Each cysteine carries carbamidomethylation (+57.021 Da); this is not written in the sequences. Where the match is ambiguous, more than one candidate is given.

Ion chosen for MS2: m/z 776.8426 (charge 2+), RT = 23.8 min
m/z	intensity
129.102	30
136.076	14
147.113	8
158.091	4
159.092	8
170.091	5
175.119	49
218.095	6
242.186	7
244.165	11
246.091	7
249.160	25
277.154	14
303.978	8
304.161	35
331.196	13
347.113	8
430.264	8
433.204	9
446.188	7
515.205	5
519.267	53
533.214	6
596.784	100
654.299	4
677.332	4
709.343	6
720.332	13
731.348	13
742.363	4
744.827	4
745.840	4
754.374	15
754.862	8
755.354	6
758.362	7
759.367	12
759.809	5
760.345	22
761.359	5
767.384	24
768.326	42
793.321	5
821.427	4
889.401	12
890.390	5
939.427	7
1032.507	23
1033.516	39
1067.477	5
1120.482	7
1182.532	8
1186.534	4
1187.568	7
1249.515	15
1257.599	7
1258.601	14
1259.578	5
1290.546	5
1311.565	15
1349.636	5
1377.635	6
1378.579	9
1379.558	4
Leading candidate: NMDFREPTEEER (prob. 0.99)
Elemental formula: C63H97N19O25S
Precursor mass error: +5.3 ppm
Share of listed intensity explained: 39%
Bonds covered: 8 of 11
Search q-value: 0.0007
Source protein: Eukaryotic translation initiation factor 4H (EIF4H, Q15056)
Species: Homo sapiens
Precursor neutral mass: 1551.671 Da
Specificity: one end was not made by the enzyme
Fragment matches: 158.091 y1-NH3+; 175.119 y1+; 218.095 a2+; 246.091 b2+; 304.161 y2+; 433.204 y3+; 596.784 y9++; 654.299 y10++; 760.345 y6+; 768.326 precursor-NH3++; 793.321 b6+; 889.401 y7+; 890.390 b7+; 1120.482 b9+; 1249.515 b10+; 1290.546 y10-NH3+

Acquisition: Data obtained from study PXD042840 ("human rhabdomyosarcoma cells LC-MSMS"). The sample was obtained from Homo sapiens. Recorded for this sample: run type: blank. Protein cleavage by trypsin. Precursors were fragmented using HCD; instrument: Q Exactive HF.